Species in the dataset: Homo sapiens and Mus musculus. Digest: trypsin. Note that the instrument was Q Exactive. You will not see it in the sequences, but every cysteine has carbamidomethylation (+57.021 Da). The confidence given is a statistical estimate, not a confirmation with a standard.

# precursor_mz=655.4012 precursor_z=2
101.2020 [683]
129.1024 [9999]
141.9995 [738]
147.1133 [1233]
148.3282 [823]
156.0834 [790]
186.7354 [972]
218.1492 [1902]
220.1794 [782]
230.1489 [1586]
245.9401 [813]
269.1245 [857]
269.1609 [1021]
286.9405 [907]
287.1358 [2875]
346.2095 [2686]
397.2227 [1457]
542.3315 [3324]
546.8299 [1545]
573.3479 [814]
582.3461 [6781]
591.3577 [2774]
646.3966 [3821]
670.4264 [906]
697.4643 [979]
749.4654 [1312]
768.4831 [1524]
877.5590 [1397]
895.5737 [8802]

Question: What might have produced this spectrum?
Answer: AGGTKPKKPVGAAK (confidence 99%)

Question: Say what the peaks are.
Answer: 147.11 is y1; 218.15 is y2; 346.21 is y4; 542.33 is y6; 670.43 is y7; 895.57 is y9; 287.14 is b4; 546.83 is b12++; 582.35 is b13++; 129.10 is y1-H2O; 269.12 is b4-H2O; 397.22 is b5-H2O; 573.35 is b13-H2O++; 646.40 is precursor-H2O++; 230.15 is TK internal

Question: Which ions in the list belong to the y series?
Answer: y1, y2, y4, y6, y7 and y9.

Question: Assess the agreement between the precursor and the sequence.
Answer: The computed m/z is 655.4012; the error is therefore +0.1 ppm.

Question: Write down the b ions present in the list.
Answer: b4, b12 and b13.